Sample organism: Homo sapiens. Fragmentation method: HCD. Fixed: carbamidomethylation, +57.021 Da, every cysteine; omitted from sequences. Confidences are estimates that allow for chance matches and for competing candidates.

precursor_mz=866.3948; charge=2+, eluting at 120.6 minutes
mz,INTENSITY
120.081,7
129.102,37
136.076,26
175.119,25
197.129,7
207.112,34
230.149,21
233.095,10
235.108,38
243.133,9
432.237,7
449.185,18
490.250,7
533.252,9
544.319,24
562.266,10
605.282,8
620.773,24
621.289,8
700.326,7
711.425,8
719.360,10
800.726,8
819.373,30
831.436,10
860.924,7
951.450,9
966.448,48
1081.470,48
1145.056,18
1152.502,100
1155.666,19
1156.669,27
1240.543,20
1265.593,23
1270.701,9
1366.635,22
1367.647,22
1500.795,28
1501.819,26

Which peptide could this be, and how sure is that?
AYMTLADFCDQQLR (confidence 0.99)

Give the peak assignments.
F immonium = 120.081, Y immonium = 136.076, y1 = 175.119, a2 = 207.112, int(MT) = 233.095, b2 = 235.108, b4-H2O = 449.185, y4 = 544.319, b5-H2O = 562.266, y6 = 819.373, y7 = 966.448, y8 = 1081.470, y9 = 1152.502, y10 = 1265.593, y11 = 1366.635, y11 13C = 1367.647

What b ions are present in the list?
b2.